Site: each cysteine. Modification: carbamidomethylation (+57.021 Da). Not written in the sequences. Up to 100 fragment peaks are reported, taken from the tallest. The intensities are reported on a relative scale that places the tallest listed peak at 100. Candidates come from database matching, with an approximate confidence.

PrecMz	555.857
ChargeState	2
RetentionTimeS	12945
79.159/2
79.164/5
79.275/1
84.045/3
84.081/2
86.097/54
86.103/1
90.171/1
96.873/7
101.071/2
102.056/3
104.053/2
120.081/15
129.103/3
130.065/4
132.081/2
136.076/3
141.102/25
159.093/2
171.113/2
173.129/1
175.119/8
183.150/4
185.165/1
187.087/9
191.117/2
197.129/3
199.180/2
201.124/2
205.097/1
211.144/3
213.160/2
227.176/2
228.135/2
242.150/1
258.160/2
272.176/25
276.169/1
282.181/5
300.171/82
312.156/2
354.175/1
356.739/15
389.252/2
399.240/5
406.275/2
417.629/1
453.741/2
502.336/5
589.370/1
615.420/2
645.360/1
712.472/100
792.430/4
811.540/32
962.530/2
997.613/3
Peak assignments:
y1: 175.119
y2: 276.169
y3: 389.252
y4: 502.336
y5: 615.420
y6: 712.472
y6++: 356.739
y7: 811.540
y7++: 406.275
y8: 997.613
b2: 300.171
b3: 399.240
y2-H2O: 258.160
a2: 272.176
internal PL-CO: 183.150
internal VP: 197.129
internal LL-CO: 199.180
internal PL: 211.144
internal LL: 227.176
imm(L/I): 86.097
imm(W): 159.093
Putative IDs:
1) LWVPLLLTR (0.99)
Modified residues: none
Elemental formula: C55H91N13O11
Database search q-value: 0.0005
Residues whose order the peaks leave open: none

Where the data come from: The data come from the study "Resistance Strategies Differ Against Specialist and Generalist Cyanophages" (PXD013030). Sample conditions: organism: Synechococcus; treatment: cyanophage infection. Proteins were proteolysed with trypsin. Acquired on Q Exactive with HCD.